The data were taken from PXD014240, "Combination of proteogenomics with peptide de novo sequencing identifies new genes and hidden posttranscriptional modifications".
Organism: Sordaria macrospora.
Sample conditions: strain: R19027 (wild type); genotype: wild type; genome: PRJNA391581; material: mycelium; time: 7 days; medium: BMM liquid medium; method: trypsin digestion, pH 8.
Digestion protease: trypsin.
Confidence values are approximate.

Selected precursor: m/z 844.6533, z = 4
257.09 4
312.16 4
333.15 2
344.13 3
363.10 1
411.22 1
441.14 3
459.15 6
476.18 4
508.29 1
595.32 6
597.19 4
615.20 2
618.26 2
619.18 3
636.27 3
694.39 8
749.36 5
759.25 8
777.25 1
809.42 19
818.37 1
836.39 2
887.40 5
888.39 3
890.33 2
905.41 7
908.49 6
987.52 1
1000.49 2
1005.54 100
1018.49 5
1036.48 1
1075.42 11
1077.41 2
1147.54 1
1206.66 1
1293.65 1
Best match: C(+39.99)ISDC(+57.02)SAINAFLPGHESQLSSIPVDVSFVSR
Confidence: about even, 40%
Ion assignments: {"1005.54": "y9", "809.42": "y7", "1075.42": "b10", "694.39": "y6", "759.25": "b7-H2O", "595.32": "y5", "459.15": "b4", "908.49": "y8", "476.18": "int. ISDC(+57.02)", "312.16": "int. PVD", "257.09": "b2", "441.14": "b4-H2O", "619.18": "b5", "636.27": "int. PGHESQ", "344.13": "b3", "333.15": "int. NAF", "890.33": "b8", "777.25": "b7", "987.52": "y9-H2O", "363.10": "int. SDC(+57.02)", "508.29": "y4", "411.22": "int. PVDV"}